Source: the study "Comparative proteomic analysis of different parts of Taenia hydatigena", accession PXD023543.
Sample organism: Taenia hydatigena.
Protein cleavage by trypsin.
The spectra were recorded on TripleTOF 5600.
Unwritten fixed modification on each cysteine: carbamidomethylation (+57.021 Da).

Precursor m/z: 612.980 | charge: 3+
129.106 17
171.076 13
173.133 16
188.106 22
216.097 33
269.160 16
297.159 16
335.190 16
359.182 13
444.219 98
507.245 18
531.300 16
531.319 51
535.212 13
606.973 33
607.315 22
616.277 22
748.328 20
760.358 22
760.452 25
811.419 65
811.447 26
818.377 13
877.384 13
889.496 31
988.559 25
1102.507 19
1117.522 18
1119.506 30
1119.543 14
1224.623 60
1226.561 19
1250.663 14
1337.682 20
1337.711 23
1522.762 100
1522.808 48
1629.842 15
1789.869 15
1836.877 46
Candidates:
1. NTVGQSDFVETKPVSTK, probability 99%
Mods: none
Molecular formula: C79H129N21O29
Intensity explained: 32%
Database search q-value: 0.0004
Source protein: Titin (TcWFU_007361, A0ABR4Q9N9)
Neutral mass: 1835.918 Da
Ion assignments: 216.10 -> b2 | 335.19 -> y3 | 606.97 -> parent-H2O^3 | 760.45 -> y7 | 811.42 -> y15^2 | 889.50 -> y8 | 988.56 -> y9 | 1250.66 -> y11 | 1337.68 -> y12 | 1522.76 -> y14